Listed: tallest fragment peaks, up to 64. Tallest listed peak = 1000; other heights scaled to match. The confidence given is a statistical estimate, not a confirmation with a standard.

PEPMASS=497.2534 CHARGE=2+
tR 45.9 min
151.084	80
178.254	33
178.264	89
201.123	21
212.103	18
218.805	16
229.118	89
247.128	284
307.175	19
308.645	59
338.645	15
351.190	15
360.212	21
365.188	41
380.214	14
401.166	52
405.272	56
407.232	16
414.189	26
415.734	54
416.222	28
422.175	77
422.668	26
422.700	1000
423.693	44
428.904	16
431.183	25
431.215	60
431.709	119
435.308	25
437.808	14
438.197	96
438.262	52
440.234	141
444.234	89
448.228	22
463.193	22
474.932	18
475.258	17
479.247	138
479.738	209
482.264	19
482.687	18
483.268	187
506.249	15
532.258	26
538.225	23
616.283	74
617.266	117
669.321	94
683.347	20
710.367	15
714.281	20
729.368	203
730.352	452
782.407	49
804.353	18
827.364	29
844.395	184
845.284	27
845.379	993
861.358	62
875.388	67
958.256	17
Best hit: QPVHGDLDL (confidence 0.50) / QPVHGDIDL (confidence 0.50)
Precursor neutral mass: 992.492 Da
Fragment annotation for the first candidate:
229.118: y2-H2O
247.128: y2
307.175: b3-H2O
308.645: b6-H2O 2+
360.212: y3
365.188: b7-H2O 2+
401.166: int GDLD
422.700: b8-H2O 2+
431.709: b8 2+
444.234: b4-H2O
532.258: y5
616.283: b6-H2O
617.266: b6-NH3
669.321: y6
729.368: b7-H2O
730.352: b7-NH3
844.395: b8-H2O
845.379: b8-NH3

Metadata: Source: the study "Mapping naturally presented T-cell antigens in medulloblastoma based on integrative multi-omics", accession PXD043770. This sample is of Homo sapiens origin. Sample details: material: brain tumor tissue; clinical group: medulloblastoma; extract: HLA class I immunoprecipitation (W6/32). The samples were not digested with a protease. The fragmentation method was CID, and the measurements were made on Orbitrap Fusion Lumos.